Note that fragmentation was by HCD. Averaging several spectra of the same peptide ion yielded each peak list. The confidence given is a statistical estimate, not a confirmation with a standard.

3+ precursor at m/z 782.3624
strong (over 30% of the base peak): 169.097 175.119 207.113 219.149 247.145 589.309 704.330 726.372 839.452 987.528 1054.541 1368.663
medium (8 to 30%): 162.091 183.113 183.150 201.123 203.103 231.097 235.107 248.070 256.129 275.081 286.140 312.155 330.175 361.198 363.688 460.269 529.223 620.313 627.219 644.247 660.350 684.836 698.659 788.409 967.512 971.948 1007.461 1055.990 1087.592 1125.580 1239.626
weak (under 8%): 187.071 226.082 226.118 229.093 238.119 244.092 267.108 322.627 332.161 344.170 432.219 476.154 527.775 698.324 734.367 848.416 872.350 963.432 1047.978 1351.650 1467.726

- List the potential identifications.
  SFPASC[Carbamidomethyl]NNVENASQLHEVWR, probability 99%

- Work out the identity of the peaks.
  y1 at 175.119 | y2 at 361.198 | y3 at 460.269 | y4 at 589.309 | y5 at 726.372 | y5^2 at 363.688 | y6 at 839.452 | y7 at 967.512 | y8 at 1054.541 | y8^2 at 527.775 | y9 at 1125.580 | y10 at 1239.626 | y10^2 at 620.313 | y11 at 1368.663 | y11^2 at 684.836 | y12 at 1467.726 | y12^2 at 734.367 | y14^2 at 848.416 | y16^2 at 971.948 | y17^2 at 1007.461 | y18^2 at 1055.990 | y18^3 at 704.330 | b2 at 235.107 | b3 at 332.161 | y2-NH3 at 344.170 | y11-NH3 at 1351.650 | y16-NH3^2 at 963.432 | a2 at 207.113 | PA internal at 169.097 | EN-H2O internal at 226.082 | NN internal at 229.093 | PAS-H2O internal at 238.119 | EN internal at 244.092 | SC[Carbamidomethyl] internal at 248.070 | PAS internal at 256.129 | HE internal at 267.108 | C[Carbamidomethyl]N internal at 275.081 | SC[Carbamidomethyl]NN internal at 476.154 | PASC[Carbamidomethyl]NN internal at 644.247